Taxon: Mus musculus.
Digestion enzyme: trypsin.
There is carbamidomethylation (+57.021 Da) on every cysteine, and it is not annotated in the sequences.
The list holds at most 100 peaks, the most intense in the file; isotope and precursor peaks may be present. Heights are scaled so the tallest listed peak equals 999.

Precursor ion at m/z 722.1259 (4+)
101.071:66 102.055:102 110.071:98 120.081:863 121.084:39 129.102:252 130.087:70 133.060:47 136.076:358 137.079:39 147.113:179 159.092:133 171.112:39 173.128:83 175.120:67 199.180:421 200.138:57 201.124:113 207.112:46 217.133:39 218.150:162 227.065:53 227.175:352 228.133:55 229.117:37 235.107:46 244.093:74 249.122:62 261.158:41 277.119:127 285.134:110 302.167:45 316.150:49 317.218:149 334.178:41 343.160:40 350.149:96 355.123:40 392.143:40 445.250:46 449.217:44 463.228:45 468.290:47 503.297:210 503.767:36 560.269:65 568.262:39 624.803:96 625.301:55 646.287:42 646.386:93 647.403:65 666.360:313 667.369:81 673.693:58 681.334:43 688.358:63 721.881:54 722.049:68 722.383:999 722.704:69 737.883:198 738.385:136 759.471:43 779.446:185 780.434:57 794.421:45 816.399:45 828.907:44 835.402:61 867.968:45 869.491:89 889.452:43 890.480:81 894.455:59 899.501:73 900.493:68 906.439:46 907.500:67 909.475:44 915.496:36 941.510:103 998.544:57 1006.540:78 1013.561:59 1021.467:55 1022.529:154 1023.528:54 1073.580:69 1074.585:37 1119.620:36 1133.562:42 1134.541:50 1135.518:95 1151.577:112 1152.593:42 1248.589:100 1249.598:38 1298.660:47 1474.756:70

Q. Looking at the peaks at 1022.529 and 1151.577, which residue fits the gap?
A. The residue mass of glutamate (E) is 129.043, which matches the gap of 129.048.

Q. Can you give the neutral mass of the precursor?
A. Using (m/z − 1.00728) × 4, the mass is 2884.474 Da.

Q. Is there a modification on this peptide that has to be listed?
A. Reportable modification: yes; oxidation on M7.

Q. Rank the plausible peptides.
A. LIINDAM[+15.9949]KPFSLDIFEDQLYWVAK - 99%

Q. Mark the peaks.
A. {"147.113": "y1", "218.150": "y2", "317.218": "y3", "503.297": "y4", "666.360": "y5", "779.446": "y6", "907.500": "y7", "1022.529": "y8", "1151.577": "y9", "227.175": "b2", "915.496": "b8", "1474.756": "b13", "737.883": "b13^2", "794.421": "b14^2", "867.968": "b15^2", "129.102": "y1-H2O", "130.087": "y1-NH3", "200.138": "y2-H2O", "201.124": "y2-NH3", "890.480": "y7-NH3", "1133.562": "y9-H2O", "1134.541": "y9-NH3", "199.180": "a2", "171.112": "int(VA)", "207.112": "int(FS-CO)", "228.133": "int(IN)", "229.117": "int(LD)", "235.107": "int(FS)", "244.093": "int(DQ)", "249.122": "int(FE-CO)", "261.158": "int(IF)", "277.119": "int(FE)", "316.150": "int(SLD)", "343.160": "int(IND)", "350.149": "int(YW)", "392.143": "int(FED)", "449.217": "int(YWV)", "560.269": "int(PFSLD)", "101.071": "Q immonium", "102.055": "E immonium", "120.081": "F immonium", "136.076": "Y immonium", "159.092": "W immonium", "121.084": "F immonium M+1", "137.079": "Y immonium M+1", "667.369": "y5 M+1", "738.385": "b13^2 M+1", "1023.528": "y8 M+1"}

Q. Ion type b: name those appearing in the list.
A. b2, b8, b13, b14 and b15.

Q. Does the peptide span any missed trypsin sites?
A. None were missed.

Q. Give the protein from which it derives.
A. Low-density lipoprotein receptor-related protein 2 (Lrp2, A2ARV4), residues 4268 to 4291.

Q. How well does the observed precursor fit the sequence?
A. Error +0.8 ppm vs. calculated m/z 722.1253.